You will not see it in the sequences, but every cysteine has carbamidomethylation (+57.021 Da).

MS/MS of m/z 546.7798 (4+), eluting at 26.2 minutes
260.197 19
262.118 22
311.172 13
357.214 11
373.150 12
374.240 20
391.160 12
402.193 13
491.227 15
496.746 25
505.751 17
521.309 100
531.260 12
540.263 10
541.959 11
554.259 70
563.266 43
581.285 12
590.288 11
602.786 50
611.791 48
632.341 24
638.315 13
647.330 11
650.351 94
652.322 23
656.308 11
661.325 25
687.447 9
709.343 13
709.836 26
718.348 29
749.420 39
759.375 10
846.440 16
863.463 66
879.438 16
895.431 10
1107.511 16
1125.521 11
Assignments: [(260.197, "y2"), (374.240, "y3"), (521.309, "y4"), (650.351, "y5"), (749.420, "y6"), (863.463, "y7"), (656.308, "b5"), (505.751, "b8++"), (1125.521, "b9"), (563.266, "b9++"), (611.791, "b10++"), (661.325, "b11++"), (718.348, "b12++"), (357.214, "y3-NH3"), (632.341, "y5-H2O"), (846.440, "y7-NH3"), (491.227, "b4-H2O"), (895.431, "b7-H2O"), (496.746, "b8-H2O++"), (1107.511, "b9-H2O"), (554.259, "b9-H2O++"), (602.786, "b10-H2O++"), (652.322, "b11-H2O++"), (709.343, "b12-H2O++"), (709.836, "b12-NH3++"), (759.375, "b13-NH3++"), (262.118, "int FN"), (311.172, "int PVN"), (373.150, "int EFN-H2O"), (391.160, "int EFN")]
Ranking:
* ELEHFKEPDPVNVEFNLK, probability 0.99
Elemental formula: C100H150N24O31 | Theoretical neutral mass: 2183.0899 Da | Intensity explained: 88% | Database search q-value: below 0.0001 | Protein's organism: Myxococcus xanthus | Order not fixed by the main ion series: E1-F5, K6-P8, L17-K18

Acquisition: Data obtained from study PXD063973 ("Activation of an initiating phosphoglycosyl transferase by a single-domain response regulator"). Organism(s): Myxococcus xanthus DK 1622. Experimental condition: strain: DK1622 background; material: cells. Protease for the digest: trypsin. These are HCD spectra acquired on Orbitrap Exploris 480.